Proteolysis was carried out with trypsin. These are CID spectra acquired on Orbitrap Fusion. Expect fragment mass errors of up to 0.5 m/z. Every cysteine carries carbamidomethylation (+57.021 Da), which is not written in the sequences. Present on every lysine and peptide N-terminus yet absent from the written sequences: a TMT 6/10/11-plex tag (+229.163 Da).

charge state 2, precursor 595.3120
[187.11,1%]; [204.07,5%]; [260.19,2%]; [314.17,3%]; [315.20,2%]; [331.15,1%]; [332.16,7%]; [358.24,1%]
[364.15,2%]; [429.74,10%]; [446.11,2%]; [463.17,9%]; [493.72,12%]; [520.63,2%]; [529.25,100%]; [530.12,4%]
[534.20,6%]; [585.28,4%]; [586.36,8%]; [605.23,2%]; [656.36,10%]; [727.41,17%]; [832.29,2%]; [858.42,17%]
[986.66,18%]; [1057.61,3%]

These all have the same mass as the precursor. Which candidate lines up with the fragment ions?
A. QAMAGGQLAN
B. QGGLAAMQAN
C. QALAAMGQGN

Candidate B, QGGLAAMQAN. Totals of matched b and y ions: 6 for A, 13 for B and 4 for C.

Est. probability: 99%
Annotated peaks: {"204.07": "y2", "332.16": "y3", "463.17": "y4", "534.20": "y5", "358.24": "b1", "585.28": "b4", "656.36": "b5", "727.41": "b6", "858.42": "b7", "986.66": "b8", "1057.61": "b9", "314.17": "y3-H2O", "446.11": "y4-NH3", "586.36": "precursor-H2O++"}